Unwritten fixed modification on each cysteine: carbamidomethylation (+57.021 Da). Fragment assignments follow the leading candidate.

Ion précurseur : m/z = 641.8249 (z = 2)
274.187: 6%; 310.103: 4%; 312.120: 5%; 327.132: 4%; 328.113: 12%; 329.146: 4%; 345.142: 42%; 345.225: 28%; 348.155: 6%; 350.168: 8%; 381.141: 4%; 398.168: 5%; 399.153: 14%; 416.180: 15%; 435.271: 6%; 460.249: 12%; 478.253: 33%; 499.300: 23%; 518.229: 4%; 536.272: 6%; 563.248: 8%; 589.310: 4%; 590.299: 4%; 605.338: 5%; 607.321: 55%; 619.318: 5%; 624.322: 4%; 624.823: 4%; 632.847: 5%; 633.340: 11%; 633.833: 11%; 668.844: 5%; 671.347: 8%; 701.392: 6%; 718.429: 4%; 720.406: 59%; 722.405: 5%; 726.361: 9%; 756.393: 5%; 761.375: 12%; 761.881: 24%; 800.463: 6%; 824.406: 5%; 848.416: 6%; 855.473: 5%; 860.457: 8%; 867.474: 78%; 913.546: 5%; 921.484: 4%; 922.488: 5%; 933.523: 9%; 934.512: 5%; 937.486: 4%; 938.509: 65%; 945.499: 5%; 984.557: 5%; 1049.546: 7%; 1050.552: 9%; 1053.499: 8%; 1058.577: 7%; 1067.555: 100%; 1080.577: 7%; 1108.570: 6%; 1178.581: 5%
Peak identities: 274.19 (y2 +VR); 345.23 (y3 +A); 460.25 (y4 +D); 607.32 (y5 +F); 720.41 (y6 +I); 867.47 (y7 +F); 938.51 (y8 +A); 1067.56 (y9 +E); 345.14 (b3 +SQE); 416.18 (b4 +A); 563.25 (b5 +F); 589.31 (y5-H2O); 590.30 (y5-NH3); 921.48 (y8-NH3); 1049.55 (y9-H2O); 1178.58 (y10-NH3); 327.13 (b3-H2O); 328.11 (b3-NH3); 398.17 (b4-H2O); 399.15 (b4-NH3); 329.15 (internal-QEA); 348.16 (internal-EAF); 1050.55 (y9-H2O+i)
Suggested sequence: SQEAFIFDAVR
Probability correct: 0.99
Runners-up: -
Mods: none; Precursor error: -0.1 ppm; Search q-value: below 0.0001; Protein match: Acetyl-CoA acetyltransferase family protein (MXAN_6988, Q1CWX1); Residues: 2-12; Protein's organism: Myxococcus xanthus

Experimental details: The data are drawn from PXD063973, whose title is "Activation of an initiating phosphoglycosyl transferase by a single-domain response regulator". The sample was sourced from Myxococcus xanthus DK 1622. Recorded for this sample: strain: DK1622 background; material: cells. Digest: trypsin. The instrument in this experiment was Orbitrap Exploris 480; ions were fragmented by HCD.